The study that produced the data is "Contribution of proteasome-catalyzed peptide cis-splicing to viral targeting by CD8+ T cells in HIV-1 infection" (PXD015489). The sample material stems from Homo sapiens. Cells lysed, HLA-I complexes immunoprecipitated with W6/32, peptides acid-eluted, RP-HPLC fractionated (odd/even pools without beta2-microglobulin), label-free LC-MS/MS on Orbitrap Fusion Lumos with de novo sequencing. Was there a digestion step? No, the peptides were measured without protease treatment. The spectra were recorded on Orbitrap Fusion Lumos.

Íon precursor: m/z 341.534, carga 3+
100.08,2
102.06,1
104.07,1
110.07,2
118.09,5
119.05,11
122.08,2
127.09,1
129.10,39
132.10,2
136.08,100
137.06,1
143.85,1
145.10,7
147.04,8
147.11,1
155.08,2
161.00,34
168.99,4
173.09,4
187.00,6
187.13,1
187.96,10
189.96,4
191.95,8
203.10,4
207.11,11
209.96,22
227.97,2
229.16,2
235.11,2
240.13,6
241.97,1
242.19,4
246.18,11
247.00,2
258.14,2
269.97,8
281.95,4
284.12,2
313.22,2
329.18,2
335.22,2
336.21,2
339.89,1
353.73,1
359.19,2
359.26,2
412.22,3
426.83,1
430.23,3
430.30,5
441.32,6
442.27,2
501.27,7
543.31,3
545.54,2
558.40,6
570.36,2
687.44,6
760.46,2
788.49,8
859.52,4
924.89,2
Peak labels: {"118.09": "y1", "246.18": "y2", "359.26": "y3", "430.30": "y4", "558.40": "y5", "687.44": "y6", "788.49": "y7", "859.52": "y8", "235.11": "b2", "100.08": "y1-H2O", "229.16": "y2-NH3", "335.22": "y6-H2O++", "207.11": "a2", "313.22": "internal KAL", "329.18": "internal EKA", "359.19": "internal TEK", "430.23": "internal ATEK", "441.32": "internal KALK", "442.27": "internal EKAL", "102.06": "E immonium", "136.08": "Y immonium"}
Match: YATEKALKV (very strong, 99%)
Calculated mass: 1021.5808 Da
Cleavages seen: 8 of 8
Protein's organism: Homo sapiens
Precursor neutral mass: 1021.580 Da
Stretches of unproven order: none